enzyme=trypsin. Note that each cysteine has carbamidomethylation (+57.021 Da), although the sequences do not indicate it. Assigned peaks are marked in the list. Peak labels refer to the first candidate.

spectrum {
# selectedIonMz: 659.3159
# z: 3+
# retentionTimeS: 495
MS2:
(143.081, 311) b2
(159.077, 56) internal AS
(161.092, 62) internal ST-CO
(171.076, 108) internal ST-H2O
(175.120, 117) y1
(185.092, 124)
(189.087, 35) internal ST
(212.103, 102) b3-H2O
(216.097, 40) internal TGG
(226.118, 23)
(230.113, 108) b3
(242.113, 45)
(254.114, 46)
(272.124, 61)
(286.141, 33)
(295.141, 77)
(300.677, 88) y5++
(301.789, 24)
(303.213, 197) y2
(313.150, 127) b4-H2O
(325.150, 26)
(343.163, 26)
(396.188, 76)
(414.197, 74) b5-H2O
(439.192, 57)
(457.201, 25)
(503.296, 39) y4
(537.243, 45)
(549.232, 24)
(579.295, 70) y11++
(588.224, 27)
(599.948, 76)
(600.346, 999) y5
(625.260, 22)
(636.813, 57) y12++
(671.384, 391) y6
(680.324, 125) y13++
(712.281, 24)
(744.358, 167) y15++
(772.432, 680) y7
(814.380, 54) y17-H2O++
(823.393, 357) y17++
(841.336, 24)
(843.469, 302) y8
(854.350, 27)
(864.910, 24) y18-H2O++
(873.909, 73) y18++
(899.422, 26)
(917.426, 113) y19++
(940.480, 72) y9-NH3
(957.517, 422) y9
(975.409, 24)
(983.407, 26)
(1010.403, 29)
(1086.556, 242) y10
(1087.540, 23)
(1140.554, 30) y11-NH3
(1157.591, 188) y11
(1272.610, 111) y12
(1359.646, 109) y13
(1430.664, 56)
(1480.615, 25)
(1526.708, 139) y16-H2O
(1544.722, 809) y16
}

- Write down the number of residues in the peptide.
  The peptide is 21 residues long.

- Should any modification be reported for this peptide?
  Nope.

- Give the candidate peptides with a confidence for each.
  AASTTGGASDAENATAPAEKR
Probability: 0.99

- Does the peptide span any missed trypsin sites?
  After K20; 1 in total.